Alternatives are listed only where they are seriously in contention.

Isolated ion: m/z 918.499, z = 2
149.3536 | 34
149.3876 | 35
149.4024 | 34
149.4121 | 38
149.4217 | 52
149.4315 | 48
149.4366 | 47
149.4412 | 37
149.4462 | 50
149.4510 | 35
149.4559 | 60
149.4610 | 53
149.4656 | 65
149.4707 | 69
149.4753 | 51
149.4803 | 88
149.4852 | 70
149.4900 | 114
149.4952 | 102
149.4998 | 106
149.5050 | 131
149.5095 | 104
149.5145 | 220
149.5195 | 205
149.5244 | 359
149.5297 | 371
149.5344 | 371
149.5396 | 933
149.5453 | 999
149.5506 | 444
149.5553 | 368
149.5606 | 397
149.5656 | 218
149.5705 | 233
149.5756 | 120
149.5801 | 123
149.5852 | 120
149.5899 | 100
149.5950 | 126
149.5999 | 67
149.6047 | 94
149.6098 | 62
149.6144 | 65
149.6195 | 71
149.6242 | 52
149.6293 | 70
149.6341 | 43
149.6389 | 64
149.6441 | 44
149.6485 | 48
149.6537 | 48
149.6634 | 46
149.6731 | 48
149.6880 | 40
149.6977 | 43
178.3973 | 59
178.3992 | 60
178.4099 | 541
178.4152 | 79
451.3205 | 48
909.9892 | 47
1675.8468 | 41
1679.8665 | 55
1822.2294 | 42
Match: (+304.21)-GNFGQANYSAAK(+304.21)
How sure: very low
Competing matches: none
Measured neutral mass: 1834.983 Da
Annotated peaks: {"y1": 451.3205, "precursor-NH3^2": 909.9892}

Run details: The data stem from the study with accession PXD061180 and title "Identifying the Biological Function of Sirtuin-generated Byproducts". The specimen is from Homo sapiens. Enzymatic digestion was performed using trypsin. The instrument in this experiment was Orbitrap Fusion Lumos; ions were fragmented by HCD.